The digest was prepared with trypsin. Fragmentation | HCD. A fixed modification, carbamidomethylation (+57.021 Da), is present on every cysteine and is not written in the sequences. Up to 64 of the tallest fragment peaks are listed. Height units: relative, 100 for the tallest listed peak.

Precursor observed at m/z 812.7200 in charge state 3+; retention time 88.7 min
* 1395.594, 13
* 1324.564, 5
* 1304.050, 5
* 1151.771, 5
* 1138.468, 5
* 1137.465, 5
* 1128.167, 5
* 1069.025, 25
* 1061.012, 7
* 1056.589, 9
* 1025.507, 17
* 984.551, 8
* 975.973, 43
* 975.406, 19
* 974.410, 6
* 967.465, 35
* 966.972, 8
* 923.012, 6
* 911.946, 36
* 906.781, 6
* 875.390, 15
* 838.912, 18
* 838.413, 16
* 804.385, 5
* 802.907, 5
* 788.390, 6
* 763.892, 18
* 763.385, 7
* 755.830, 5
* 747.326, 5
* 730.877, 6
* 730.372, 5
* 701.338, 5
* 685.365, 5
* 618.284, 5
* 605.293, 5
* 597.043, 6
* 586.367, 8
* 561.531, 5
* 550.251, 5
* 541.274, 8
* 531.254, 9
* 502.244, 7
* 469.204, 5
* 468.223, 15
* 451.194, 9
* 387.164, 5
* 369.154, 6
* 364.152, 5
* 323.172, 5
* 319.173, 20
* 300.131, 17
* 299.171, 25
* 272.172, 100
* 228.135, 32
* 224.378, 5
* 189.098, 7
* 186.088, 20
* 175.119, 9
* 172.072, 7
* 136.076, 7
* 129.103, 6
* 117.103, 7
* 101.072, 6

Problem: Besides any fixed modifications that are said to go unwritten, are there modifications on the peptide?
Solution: Reportable modification: yes; deamidation on N20.

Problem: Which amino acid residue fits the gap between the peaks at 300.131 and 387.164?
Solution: Taking the difference yields 87.033, in agreement with serine (S), residue mass 87.032.

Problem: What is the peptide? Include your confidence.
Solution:
* GGGQSVQFTDIETLKQESPN(+0.98)GSR - 90%

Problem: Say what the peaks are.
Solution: 175.12 = y(1), 319.17 = y(3), 531.25 = y(5), 618.28 = y(6), 747.33 = y(7), 875.39 = y(8), 502.24 = y(9)++, 730.37 = y(13)++, 838.41 = y(15)++, 911.95 = y(16)++, 975.97 = y(17)++, 1025.51 = y(18)++, 1069.03 = y(19)++, 172.07 = b(3), 300.13 = b(4), 387.16 = b(5), 966.97 = y(17)-H2O++, 967.47 = y(17)-NH3++, 369.15 = b(5)-H2O, 468.22 = b(6)-H2O, 469.20 = b(6)-NH3, 186.09 = GQ internal, 228.14 = VQ internal, 364.15 = FTD internal, 101.07 = immonium Q, 730.88 = y(13)++ isotope, 838.91 = y(15)++ isotope

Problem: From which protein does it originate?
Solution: Kinesin-like protein KIF23 (KIF23, Q02241), residues 885 to 907.

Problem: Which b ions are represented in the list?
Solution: b3, b4 and b5.